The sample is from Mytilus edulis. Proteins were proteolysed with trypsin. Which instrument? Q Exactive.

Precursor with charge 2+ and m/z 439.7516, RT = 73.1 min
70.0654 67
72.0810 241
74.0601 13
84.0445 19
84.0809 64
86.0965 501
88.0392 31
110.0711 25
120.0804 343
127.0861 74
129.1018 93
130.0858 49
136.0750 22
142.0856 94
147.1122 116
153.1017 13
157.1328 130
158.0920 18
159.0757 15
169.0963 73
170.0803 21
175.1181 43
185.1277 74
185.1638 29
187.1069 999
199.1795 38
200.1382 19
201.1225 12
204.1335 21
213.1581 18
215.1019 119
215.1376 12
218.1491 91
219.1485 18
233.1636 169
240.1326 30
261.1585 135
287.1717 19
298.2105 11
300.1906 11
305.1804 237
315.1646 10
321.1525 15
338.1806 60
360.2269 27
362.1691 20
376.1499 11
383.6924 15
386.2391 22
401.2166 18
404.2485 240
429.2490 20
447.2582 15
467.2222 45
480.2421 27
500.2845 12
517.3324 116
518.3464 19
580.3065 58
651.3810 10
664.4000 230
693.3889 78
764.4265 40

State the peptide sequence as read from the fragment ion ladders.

With a charge of 2+, the precursor at m/z 439.7516 amounts to 877.489 Da as a neutral molecule.

The y ladder begins at 19.018 (water plus a proton) and is read from the C-terminus:
y1 147.1122: +128.0944 = K
y2 218.1491: +71.0369 = A
y3 305.1804: +87.0313 = S
y4 404.2485: +99.0681 = V
y5 517.3324: +113.0839 = L/I
y6 664.4000: +147.0676 = F
Gap from the last y ion to MH+: 214.10 = perhaps D + V (order unknown)

From the N-terminus, the b series, with one proton (1.007) as its origin:
b2 215.1019: +214.0946 = perhaps D + V (order unknown)
b3 362.1691: +147.0672 = F

Sequence with mass gaps: [214.0946 Da]FLVSAK. L = Leu or Ile.

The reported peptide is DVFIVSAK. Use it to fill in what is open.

214.0946 Da is DV, whose residues add up to 214.095.
Calculated mass 877.491 Da; observed 877.489 Da.

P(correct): 0.99
Marked peaks: y1 at 147.1122, y2 at 218.1491, y3 at 305.1804, y4 at 404.2485, y5 at 517.3324, y6 at 664.4000, b2 at 215.1019, b3 at 362.1691, y1-H2O at 129.1018, y1-NH3 at 130.0858, y2-H2O at 200.1382, y2-NH3 at 201.1225, y3-H2O at 287.1717, y4-H2O at 386.2391, a1 at 88.0392, a2 at 187.1069, internal-SA at 159.0757, internal-IV-CO at 185.1638, internal-IV at 213.1581, internal-FI-CO at 233.1636, internal-FI at 261.1585, internal-IVS at 300.1906, internal-VFI at 360.2269, internal-FIVS at 447.2582, immonium V at 72.0810, immonium K-NH3 at 84.0809, immonium L/I at 86.0965, immonium F at 120.0804